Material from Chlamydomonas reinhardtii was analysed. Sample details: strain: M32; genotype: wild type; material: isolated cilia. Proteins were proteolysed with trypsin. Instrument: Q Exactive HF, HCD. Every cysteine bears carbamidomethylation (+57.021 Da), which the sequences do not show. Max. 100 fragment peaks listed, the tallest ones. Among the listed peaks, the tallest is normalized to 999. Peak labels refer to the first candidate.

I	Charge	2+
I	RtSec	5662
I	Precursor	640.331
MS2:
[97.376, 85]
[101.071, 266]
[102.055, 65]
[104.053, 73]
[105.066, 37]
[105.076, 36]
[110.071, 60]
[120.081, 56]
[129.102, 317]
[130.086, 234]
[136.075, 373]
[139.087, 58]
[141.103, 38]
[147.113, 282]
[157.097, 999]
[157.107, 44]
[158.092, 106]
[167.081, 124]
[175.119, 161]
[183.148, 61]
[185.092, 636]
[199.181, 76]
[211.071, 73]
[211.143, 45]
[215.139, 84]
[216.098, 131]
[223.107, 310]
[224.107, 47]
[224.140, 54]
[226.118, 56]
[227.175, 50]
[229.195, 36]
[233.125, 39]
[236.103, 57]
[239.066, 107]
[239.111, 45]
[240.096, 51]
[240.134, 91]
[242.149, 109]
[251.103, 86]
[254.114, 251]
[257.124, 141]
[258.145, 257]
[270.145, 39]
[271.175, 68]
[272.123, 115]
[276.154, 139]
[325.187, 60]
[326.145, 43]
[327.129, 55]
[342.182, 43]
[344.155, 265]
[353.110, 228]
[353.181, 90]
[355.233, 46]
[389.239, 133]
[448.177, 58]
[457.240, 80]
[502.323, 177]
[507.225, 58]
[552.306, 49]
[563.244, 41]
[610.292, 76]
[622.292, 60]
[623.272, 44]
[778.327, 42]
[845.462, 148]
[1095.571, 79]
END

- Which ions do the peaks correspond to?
  147.113 y1 +K, 276.154 y2 +E, 389.239 y3 +L, 502.323 y4 +L, 845.462 y7 +SQQ, 1095.571 y9 +SY, 185.092 b2 +SP, 272.123 b3 +S, 778.327 b7, 129.102 y1-18, 130.086 y1-17, 258.145 y2-18, 167.081 b2-18, 254.114 b3-18, 157.097 a2, 199.181 LL-28 internal, 216.098 SQ internal, 223.107 SY-28 internal, 227.175 LL internal, 242.149 QL internal, 251.103 SY internal, 257.124 QQ internal, 326.145 SQQ-18 internal, 344.155 SQQ internal, 355.233 QLL internal, 457.240 SQQL internal, 563.244 PSYSQ internal, 101.071 Imm-Q, 102.055 Imm-E, 136.075 Imm-Y

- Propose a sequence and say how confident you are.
  1) SPSYSQQLLEK - 99%

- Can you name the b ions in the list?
  b2, b3 and b7.

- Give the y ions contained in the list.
  y1, y2, y3, y4, y7 and y9.